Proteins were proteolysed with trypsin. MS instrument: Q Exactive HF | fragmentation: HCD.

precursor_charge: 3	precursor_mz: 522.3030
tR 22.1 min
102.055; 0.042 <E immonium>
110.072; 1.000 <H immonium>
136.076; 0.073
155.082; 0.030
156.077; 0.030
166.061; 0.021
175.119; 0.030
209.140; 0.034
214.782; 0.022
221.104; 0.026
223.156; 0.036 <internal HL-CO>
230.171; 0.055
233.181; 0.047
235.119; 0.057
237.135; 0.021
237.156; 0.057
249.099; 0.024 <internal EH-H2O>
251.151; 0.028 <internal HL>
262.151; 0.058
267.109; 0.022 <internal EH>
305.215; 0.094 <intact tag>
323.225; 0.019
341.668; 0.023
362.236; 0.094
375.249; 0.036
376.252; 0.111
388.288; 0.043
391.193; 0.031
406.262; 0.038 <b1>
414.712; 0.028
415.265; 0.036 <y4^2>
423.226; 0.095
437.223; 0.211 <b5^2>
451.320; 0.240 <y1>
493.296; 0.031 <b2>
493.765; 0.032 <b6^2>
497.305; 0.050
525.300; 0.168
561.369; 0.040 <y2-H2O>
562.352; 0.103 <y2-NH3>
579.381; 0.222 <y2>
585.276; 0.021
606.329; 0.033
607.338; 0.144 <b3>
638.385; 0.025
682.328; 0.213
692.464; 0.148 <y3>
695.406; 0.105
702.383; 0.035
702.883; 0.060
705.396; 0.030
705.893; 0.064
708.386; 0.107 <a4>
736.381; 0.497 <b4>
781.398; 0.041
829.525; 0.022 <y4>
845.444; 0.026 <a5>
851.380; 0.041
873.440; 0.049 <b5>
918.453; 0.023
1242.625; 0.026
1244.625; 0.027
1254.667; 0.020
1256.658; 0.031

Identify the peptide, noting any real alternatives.
* [TMTpro]-TSNEHLQK[TMTpro] (99%)

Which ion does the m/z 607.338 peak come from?
m/z 607.338, ion b3, the first 3 residues (TSN), charge 1+.

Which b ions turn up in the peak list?
b1, b2, b3, b4, b5 and b6.